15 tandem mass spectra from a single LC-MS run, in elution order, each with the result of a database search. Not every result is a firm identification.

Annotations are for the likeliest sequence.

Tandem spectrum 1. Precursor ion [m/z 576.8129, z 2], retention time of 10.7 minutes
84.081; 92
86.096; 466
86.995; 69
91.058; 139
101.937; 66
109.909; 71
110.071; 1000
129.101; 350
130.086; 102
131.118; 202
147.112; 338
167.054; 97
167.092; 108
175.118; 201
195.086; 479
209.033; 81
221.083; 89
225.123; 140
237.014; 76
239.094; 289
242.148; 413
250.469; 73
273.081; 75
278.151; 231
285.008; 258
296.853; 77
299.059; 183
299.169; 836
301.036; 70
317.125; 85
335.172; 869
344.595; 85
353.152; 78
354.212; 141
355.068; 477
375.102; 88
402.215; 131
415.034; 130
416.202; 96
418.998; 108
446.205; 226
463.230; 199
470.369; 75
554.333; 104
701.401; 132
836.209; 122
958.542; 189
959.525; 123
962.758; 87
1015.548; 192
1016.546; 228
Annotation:
imm K-NH3: 84.08
imm H: 110.07
a(2): 167.09
y(1): 175.12
b(2): 195.09
b(4): 353.15
y(5): 554.33
y(6): 701.40
y(9): 958.54
y(10): 1015.55
y(10)+i: 1016.55
Possible peptides:
1. HGGTVFGPKPR | very high

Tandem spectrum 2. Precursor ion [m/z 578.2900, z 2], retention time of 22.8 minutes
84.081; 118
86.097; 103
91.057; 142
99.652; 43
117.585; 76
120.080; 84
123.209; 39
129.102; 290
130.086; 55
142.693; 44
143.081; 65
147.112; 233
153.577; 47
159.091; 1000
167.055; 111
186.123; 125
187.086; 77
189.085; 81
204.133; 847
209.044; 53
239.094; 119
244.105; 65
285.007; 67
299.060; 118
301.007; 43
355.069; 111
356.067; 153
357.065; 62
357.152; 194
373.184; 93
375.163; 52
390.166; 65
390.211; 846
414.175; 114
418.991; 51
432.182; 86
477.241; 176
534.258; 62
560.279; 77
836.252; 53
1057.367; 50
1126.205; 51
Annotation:
imm K-NH3: 84.08
imm L/I: 86.10
y(1)-H2O: 129.10
y(1)-NH3: 130.09
y(1): 147.11
b(2): 186.12
Possible peptides:
1. KGTIM(ox)EM(ox)VSK | low

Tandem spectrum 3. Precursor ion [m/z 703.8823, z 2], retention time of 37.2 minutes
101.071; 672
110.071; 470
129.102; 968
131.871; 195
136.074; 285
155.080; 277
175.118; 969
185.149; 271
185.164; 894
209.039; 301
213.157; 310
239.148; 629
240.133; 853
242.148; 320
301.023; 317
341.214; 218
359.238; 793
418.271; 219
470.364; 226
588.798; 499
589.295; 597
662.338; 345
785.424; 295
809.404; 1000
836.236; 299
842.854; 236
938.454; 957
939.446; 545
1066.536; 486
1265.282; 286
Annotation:
imm Q: 101.07
y(1): 175.12
a(2): 185.16
b(2): 213.16
int IQ: 242.15
b(3): 341.21
y(3): 359.24
y(10)-H2O²⁺: 588.80
y(10)-NH3²⁺: 589.30
y(6): 662.34
y(7): 809.40
y(8): 938.45
y(9): 1066.54
Possible peptides:
1. VIQKEFSTDLAR | very high

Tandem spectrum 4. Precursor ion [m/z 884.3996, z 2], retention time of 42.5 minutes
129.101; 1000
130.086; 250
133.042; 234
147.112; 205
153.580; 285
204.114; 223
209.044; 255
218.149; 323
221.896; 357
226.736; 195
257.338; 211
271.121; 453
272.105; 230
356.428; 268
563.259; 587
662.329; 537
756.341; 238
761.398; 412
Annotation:
y(1)-H2O: 129.10
y(1)-NH3: 130.09
a(1): 133.04
y(1): 147.11
y(2): 218.15
b(2)-H2O: 271.12
b(2)-NH3: 272.11
y(5): 563.26
y(6): 662.33
y(7): 761.40
Possible peptides:
1. C(cam)KGC(cam)ELC(cam)VVVC(cam)NAAK | high

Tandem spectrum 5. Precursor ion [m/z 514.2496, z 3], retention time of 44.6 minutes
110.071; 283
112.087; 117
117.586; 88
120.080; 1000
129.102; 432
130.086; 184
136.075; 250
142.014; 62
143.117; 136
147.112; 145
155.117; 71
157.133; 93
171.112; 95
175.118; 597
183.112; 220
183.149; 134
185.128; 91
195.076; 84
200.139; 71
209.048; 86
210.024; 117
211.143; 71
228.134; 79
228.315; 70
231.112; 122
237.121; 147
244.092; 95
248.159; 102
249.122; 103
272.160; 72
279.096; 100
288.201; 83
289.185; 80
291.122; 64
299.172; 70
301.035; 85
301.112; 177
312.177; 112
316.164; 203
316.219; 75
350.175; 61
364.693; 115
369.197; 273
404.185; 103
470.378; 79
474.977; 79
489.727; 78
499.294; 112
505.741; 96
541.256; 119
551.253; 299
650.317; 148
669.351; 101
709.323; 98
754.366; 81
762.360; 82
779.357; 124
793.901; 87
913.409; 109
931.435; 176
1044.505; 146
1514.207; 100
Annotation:
imm R-NH3: 112.09
imm F: 120.08
y(1): 175.12
b(5)-NH3²⁺: 249.12
y(3): 404.19
y(8)-NH3²⁺: 505.74
y(9)-NH3²⁺: 541.26
y(4): 551.25
y(5): 650.32
b(7): 762.36
y(6): 779.36
Possible peptides:
1. KGQEATFEVFNDR | high

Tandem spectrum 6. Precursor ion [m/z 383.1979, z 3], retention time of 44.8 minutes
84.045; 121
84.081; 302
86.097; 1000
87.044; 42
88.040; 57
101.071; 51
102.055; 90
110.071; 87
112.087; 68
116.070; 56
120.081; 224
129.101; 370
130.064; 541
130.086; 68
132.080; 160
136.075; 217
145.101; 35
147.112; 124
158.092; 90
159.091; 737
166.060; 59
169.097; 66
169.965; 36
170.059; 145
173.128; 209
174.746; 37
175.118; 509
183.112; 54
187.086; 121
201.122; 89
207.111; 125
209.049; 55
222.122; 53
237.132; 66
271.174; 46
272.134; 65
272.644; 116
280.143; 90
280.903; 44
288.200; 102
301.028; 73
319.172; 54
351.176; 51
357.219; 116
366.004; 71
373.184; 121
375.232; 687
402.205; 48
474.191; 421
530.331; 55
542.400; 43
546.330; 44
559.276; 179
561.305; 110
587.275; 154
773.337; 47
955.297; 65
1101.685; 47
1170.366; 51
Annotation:
imm L/I: 86.10
imm D: 88.04
imm R-NH3: 112.09
y(1)-NH3: 158.09
imm W: 159.09
int SI-CO: 173.13
y(1): 175.12
int SI-H2O: 183.11
int SI: 201.12
y(2)-NH3: 271.17
int DR: 272.13
y(4)-NH3²⁺: 272.64
y(2): 288.20
y(3)-H2O: 357.22
y(3): 375.23
b(4): 474.19
a(5): 559.28
y(4): 561.31
b(5): 587.28
Possible peptides:
1. SDRDLWSIR | very high

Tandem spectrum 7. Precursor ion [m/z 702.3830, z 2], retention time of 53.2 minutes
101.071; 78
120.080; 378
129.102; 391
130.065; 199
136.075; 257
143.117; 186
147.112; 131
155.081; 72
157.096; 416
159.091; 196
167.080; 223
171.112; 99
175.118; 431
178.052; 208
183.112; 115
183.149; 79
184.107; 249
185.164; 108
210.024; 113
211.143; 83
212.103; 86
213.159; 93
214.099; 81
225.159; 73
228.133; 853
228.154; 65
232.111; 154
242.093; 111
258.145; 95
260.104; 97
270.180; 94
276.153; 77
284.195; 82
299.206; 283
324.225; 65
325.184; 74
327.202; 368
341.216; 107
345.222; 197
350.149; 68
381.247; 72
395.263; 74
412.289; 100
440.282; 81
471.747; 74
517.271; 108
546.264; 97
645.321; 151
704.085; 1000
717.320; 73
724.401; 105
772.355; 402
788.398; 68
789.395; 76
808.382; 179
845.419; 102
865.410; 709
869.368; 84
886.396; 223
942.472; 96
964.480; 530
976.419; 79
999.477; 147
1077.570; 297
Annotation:
imm Q: 101.07
a(2): 129.10
imm Y: 136.08
int VA-CO: 143.12
b(2): 157.10
int VA: 171.11
y(1): 175.12
int VI-CO: 185.16
int VI: 213.16
b(3): 228.13
int VAV: 270.18
int AVI: 284.20
a(4): 299.21
b(4): 327.20
y(3): 345.22
a(5): 412.29
b(5): 440.28
y(5): 517.27
y(6): 645.32
y(7): 808.38
y(8): 865.41
y(9): 964.48
y(10): 1077.57
Possible peptides:
1. GVAVIVGYQGDAVR | very high

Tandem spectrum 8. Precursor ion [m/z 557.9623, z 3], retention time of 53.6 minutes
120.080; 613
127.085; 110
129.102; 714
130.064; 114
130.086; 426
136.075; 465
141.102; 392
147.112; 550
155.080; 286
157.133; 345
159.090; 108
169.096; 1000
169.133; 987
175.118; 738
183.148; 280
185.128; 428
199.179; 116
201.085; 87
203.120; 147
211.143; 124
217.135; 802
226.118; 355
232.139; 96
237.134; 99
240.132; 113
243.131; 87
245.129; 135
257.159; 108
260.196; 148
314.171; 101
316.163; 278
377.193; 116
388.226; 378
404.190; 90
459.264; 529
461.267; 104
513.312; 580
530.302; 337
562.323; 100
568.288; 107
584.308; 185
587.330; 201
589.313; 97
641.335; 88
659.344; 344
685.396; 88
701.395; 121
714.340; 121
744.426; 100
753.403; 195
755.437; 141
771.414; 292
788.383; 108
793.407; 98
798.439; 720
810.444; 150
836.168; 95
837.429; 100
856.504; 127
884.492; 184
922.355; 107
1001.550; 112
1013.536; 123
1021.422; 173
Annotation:
imm Y: 136.08
y(1): 175.12
y(2)-NH3: 257.16
b(3): 377.19
y(4): 388.23
y(5): 459.26
y(6): 530.30
b(5): 587.33
y(7)-H2O: 641.34
y(7): 659.34
b(7)-H2O: 753.40
b(7): 771.41
y(8): 788.38
a(8): 856.50
b(8): 884.49
b(9): 1013.54
Possible peptides:
1. YGRPLPSLEEAAGGVR | very high

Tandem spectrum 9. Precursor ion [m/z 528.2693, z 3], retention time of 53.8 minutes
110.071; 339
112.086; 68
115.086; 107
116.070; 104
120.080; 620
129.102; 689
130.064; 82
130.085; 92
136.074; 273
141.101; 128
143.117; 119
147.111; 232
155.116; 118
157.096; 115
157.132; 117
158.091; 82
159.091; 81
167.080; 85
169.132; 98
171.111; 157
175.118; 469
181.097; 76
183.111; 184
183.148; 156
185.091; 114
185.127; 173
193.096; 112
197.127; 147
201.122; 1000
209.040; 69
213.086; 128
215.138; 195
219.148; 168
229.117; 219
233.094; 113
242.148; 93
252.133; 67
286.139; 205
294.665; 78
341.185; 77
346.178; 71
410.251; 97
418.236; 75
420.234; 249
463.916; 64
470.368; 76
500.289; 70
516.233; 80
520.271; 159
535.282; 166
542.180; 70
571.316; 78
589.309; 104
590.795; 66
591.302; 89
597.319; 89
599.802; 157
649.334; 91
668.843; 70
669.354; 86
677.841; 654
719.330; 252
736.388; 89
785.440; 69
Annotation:
imm R-NH3: 112.09
y(1)-NH3: 158.09
imm W: 159.09
y(1): 175.12
a(2): 201.12
b(2): 229.12
b(3): 286.14
y(7)²⁺: 420.23
y(9)²⁺: 535.28
y(10)-H2O²⁺: 590.80
y(4)-NH3: 597.32
y(10)²⁺: 599.80
y(11)²⁺: 649.33
y(12)-H2O²⁺: 668.84
y(12)²⁺: 677.84
Possible peptides:
1. DLGVETEGPAPWRR | high

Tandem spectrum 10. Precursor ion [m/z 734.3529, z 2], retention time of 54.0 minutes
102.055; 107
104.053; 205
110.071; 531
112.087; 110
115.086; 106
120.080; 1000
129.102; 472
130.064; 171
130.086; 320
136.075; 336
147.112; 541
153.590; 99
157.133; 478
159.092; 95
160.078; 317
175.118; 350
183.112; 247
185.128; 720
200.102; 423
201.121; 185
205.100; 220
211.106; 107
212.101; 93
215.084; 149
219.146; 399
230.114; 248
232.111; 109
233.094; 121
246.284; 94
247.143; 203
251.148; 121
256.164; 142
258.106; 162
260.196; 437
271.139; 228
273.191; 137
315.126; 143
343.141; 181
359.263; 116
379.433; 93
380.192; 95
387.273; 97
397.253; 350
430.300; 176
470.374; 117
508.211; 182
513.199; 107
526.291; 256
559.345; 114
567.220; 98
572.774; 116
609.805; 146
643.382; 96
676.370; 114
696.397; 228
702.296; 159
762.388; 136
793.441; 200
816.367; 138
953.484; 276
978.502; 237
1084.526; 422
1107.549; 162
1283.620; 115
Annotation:
imm E: 102.06
imm M: 104.05
imm F: 120.08
y(1)-H2O: 129.10
y(1)-NH3: 130.09
y(1): 147.11
a(2): 205.10
b(2)-H2O: 215.08
b(2): 233.09
y(2): 260.20
int QEG: 315.13
b(3)-H2O: 343.14
y(3): 359.26
y(4): 430.30
y(5): 559.35
y(11)-NH3²⁺: 609.81
y(7): 793.44
Possible peptides:
1. MTQEGQSFEAVLK | high

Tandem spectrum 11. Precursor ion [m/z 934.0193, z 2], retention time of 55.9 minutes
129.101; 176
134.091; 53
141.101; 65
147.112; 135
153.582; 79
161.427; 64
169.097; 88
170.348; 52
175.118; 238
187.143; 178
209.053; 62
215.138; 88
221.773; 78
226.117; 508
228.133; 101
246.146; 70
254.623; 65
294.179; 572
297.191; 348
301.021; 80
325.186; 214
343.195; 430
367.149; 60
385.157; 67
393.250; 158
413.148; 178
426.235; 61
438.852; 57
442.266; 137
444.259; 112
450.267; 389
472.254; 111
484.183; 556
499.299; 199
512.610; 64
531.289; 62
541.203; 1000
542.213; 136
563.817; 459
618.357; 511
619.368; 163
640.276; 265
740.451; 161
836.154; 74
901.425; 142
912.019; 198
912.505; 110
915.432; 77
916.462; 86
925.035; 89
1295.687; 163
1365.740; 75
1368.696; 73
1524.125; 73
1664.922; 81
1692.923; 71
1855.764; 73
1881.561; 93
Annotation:
y(1): 175.12
a(2): 187.14
b(2): 215.14
b(3)-H2O: 325.19
b(3): 343.20
b(4): 442.27
y(9)²⁺: 499.30
y(10)²⁺: 563.82
a(16): 1664.92
b(16): 1692.92
Possible peptides:
1. TIQVIADETRPVLQGAR | high

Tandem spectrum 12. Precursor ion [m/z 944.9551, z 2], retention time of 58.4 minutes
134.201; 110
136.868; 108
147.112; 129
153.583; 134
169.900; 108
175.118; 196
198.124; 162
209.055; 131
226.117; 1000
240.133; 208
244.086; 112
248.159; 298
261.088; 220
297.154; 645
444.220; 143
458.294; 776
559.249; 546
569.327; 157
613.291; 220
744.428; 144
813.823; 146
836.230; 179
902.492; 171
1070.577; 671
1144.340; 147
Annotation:
y(1): 147.11
int PAA: 240.13
y(2): 248.16
b(2): 261.09
int PQA: 297.15
int PQAF: 444.22
y(4): 458.29
int PQAFD: 559.25
y(5)-NH3: 569.33
y(7): 744.43
y(9): 902.49
y(11): 1070.58
Possible peptides:
1. MEPQAFDPAASSAQPLTK | high

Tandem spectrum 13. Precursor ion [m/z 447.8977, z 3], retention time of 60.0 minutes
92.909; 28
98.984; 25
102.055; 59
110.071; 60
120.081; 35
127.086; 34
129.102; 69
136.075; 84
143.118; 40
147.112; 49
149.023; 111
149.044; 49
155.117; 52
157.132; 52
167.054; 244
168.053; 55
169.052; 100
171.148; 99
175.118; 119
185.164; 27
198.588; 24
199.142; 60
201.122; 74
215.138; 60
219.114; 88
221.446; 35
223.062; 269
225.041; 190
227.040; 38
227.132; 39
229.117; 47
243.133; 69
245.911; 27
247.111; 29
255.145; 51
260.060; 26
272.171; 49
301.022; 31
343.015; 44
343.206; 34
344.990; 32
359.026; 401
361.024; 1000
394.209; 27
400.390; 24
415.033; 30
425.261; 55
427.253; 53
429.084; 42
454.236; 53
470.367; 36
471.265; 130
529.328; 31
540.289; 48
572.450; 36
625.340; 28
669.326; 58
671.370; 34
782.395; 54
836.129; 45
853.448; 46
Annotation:
imm E: 102.06
imm H: 110.07
y(1): 175.12
a(2): 219.11
b(2): 247.11
y(3): 425.26
y(4): 540.29
y(5): 669.33
y(7): 853.45
Possible peptides:
1. M(ox)VLEAIEDHLR | high

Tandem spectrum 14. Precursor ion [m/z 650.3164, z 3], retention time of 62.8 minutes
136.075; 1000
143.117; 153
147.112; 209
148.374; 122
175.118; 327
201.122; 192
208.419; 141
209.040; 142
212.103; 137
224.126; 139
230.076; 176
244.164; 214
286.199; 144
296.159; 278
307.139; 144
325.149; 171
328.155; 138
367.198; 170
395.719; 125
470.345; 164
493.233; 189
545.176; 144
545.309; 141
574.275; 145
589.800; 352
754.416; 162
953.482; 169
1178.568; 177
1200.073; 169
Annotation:
y(1): 175.12
b(3): 296.16
b(4): 367.20
y(4): 545.31
y(10)²⁺: 589.80
y(10): 1178.57
Possible peptides:
1. (pyro)-QIAAM(ox)GVTPEQAAHEIQR | high

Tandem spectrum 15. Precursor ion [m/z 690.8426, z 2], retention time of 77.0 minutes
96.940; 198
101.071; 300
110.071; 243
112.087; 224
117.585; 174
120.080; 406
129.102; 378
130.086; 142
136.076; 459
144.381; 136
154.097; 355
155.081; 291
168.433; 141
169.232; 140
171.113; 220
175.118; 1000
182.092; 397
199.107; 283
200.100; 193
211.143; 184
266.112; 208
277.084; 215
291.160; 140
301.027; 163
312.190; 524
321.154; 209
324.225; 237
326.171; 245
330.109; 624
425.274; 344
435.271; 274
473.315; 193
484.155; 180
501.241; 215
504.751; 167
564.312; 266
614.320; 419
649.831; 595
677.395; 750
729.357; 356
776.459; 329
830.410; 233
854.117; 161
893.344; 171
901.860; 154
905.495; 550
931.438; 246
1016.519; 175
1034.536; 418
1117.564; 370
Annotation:
a(1): 101.07
imm R-NH3: 112.09
imm F: 120.08
y(1): 175.12
b(2)-H2O: 182.09
b(2): 200.10
b(3)-NH3: 330.11
y(3): 435.27
y(4): 564.31
y(5): 677.40
y(6): 776.46
y(7): 905.50
y(8)-H2O: 1016.52
y(8): 1034.54
Possible peptides:
1. QAM(ox)EEVLELFR | very high

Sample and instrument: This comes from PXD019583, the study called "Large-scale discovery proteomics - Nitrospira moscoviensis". Sample source (organism): Nitrospira moscoviensis. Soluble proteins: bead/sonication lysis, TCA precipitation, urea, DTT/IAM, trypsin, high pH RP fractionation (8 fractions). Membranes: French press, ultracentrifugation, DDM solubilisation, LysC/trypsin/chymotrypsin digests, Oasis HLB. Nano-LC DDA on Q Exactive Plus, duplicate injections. Experimental condition: run type: fraction series; strain: M-1; genome: NZ_CP011801.1; material: cells; medium: NOB mineral salts medium with nitrite; setting: membrane bioreactor, steady state; extract: soluble protein fraction, high pH reversed-phase fractionated; fraction: high pH fraction 4. Digestion of the proteins employed trypsin.